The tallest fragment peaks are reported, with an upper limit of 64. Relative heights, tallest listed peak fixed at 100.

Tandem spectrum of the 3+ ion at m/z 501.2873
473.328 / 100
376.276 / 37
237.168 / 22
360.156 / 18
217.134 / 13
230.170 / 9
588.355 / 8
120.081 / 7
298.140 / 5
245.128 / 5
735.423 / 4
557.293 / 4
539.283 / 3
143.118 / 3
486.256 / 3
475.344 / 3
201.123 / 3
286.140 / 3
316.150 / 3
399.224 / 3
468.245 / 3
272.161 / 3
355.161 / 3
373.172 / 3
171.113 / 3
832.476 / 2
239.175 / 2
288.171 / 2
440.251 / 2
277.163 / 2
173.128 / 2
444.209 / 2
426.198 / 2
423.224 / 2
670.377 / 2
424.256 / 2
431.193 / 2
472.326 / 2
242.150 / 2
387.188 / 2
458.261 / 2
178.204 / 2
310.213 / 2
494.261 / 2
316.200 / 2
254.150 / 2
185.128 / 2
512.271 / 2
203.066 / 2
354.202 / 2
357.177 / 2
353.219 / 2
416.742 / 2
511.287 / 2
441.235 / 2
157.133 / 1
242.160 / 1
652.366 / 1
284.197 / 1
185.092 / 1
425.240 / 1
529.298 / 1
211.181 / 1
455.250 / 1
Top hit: LGLDSLAPFDPK[+229.1629]
Match probability: 98%
Lower-ranked matches: none
Modifications: a TMT 6/10/11-plex tag on K12
Formula: C67[13C]4H113N14[15N]O20
Monoisotopic mass: 1500.8391 Da
Protein's organism: Mus musculus
Stretches of unproven order: L1-G2, L6-A7
Fragment annotation:
473.328 / 100 = y2
376.276 / 37 = y1
237.168 / 22 = y2²⁺
360.156 / 18 = int(PFD)
217.134 / 13 = int(PF-CO)
230.170 / 9 = cleaved tag
588.355 / 8 = y3
120.081 / 7 = imm. F
298.140 / 5 = int(LDS-H2O)
245.128 / 5 = int(PF)
735.423 / 4 = y4
557.293 / 4 = unknown
539.283 / 3 = unknown
143.118 / 3 = a2
486.256 / 3 = b5
475.344 / 3 = unknown
201.123 / 3 = int(SL)
286.140 / 3 = int(GLD)
316.150 / 3 = int(LDS)
399.224 / 3 = b4
468.245 / 3 = b5-H2O
272.161 / 3 = int(SLA)
355.161 / 3 = unknown
373.172 / 3 = int(GLDS)
171.113 / 3 = b2
832.476 / 2 = y5
239.175 / 2 = unknown
288.171 / 2 = unknown
440.251 / 2 = unknown
277.163 / 2 = unknown
173.128 / 2 = int(SL-CO)
444.209 / 2 = unknown
426.198 / 2 = unknown
423.224 / 2 = unknown
670.377 / 2 = b7
424.256 / 2 = unknown
431.193 / 2 = int(APFD)
472.326 / 2 = unknown
242.150 / 2 = unknown
387.188 / 2 = int(DSLA)
458.261 / 2 = a5
178.204 / 2 = unknown
310.213 / 2 = unknown
494.261 / 2 = unknown
316.200 / 2 = unknown
254.150 / 2 = int(SLA-H2O)
185.128 / 2 = int(LA)
512.271 / 2 = unknown
203.066 / 2 = int(DS)
354.202 / 2 = unknown
357.177 / 2 = unknown
353.219 / 2 = unknown
416.742 / 2 = y5²⁺
511.287 / 2 = unknown
441.235 / 2 = unknown
157.133 / 1 = int(LA-CO)
242.160 / 1 = unknown
652.366 / 1 = b7-H2O
284.197 / 1 = b3
185.092 / 1 = unknown
425.240 / 1 = unknown
529.298 / 1 = unknown
211.181 / 1 = unknown
455.250 / 1 = unknown

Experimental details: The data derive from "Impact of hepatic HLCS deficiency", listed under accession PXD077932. Organism of origin: Mus musculus. Sample conditions: run type: fraction series; material: liver; genotype: Hlcs floxed; time: 24 h fasted; tmt mix: eGFP-injected control and iCre-injected Hlcs liver knockout; fraction: 3. The digesting enzyme was trypsin. Instrument: Orbitrap Fusion Lumos (fragmentation by HCD).